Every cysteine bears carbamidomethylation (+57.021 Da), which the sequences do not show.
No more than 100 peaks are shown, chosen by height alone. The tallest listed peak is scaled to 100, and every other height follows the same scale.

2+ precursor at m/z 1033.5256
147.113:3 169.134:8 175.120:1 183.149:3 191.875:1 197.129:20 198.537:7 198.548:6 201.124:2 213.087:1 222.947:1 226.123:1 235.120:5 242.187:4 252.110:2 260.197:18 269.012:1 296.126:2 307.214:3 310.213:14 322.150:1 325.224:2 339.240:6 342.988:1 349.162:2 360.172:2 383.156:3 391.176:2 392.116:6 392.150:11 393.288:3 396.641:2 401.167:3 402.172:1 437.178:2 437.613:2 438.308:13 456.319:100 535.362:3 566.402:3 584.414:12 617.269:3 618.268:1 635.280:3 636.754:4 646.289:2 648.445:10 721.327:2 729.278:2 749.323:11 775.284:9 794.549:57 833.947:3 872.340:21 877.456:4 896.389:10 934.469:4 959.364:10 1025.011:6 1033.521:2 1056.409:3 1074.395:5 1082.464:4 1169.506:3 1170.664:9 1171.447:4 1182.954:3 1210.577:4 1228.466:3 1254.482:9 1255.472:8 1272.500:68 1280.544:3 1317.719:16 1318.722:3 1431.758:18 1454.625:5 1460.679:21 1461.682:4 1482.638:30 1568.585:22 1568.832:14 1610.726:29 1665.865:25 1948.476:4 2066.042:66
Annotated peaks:
ion	m/z
y1	147.11
PV-CO internal	169.13
PV internal	197.13
PD internal	213.09
PH internal	235.12
y2-H2O	242.19
HN internal	252.11
y2	260.20
b3-H2O	296.13
PVI internal	310.21
SPH internal	322.15
KPV internal	325.22
PIK internal	339.24
PHN internal	349.16
b4-H2O	383.16
b4	401.17
b4 M+1	402.17
DSPH internal	437.18
y4-H2O	438.31
y4	456.32
PIKPV internal	535.36
y5	584.41
b6-H2O	617.27
b6-H2O M+1	618.27
b6	635.28
b11++	636.75
PIKPVI internal	648.45
a7	721.33
b7	749.32
y7	794.55
b8	896.39
y16++	934.47
parent-NH3++	1025.01
parent++	1033.52
b9	1056.41
y10	1170.66
b11-H2O	1254.48
b11	1272.50
y11	1317.72
y11 M+1	1318.72
y12	1431.76
b13	1482.64
y13	1568.83
b14	1610.73
y14	1665.87
parent	2066.04
Best match: TPDSPHNFCTDPIKPVIK
Confidence in the match: near certain
Mods: only the fixed ones
Explained intensity: 76%
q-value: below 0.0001
Precursor neutral mass: 2065.037 Da

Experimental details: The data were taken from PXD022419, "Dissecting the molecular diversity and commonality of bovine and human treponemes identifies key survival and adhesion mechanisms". The digesting enzyme was trypsin. Instrument for these spectra: Q Exactive.